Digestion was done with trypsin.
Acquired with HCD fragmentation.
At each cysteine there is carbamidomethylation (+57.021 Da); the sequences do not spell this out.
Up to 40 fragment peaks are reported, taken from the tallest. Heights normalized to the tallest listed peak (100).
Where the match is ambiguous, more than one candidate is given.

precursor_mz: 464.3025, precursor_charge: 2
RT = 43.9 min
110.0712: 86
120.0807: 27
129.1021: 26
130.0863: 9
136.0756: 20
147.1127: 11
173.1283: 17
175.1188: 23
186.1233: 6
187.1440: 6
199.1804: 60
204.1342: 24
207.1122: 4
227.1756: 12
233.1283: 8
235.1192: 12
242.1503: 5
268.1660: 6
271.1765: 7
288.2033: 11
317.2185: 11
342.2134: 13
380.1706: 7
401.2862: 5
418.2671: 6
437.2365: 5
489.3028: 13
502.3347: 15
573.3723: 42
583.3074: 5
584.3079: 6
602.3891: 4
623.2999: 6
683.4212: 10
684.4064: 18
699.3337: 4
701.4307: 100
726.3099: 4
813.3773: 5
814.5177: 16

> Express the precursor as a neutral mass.
926.590 Da. Working: subtract the proton mass 1.00728 from the m/z, then multiply by 2.

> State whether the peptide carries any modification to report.
None to report.

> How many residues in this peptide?
It contains 8 residues.

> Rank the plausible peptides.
{"IIQATIIR": "99%"}

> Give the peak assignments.
175.1188 is y1, 288.2033 is y2, 401.2862 is y3, 502.3347 is y4, 573.3723 is y5, 701.4307 is y6, 814.5177 is y7, 227.1756 is b2, 271.1765 is y2-17, 683.4212 is y6-18, 684.4064 is y6-17, 342.2134 is y6-18^2+, 199.1804 is a2, 242.1503 is int(IQ)

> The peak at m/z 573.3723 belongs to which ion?
The annotation at m/z 573.3723 is y5, which stands for the last 5 residues (ATIIR), charge 1+.

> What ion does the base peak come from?
The m/z 701.4307 peak is y6, meaning the last 6 residues (QATIIR), charge 1+.

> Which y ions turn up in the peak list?
y1, y2, y3, y4, y5, y6 and y7.

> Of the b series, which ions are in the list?
b2.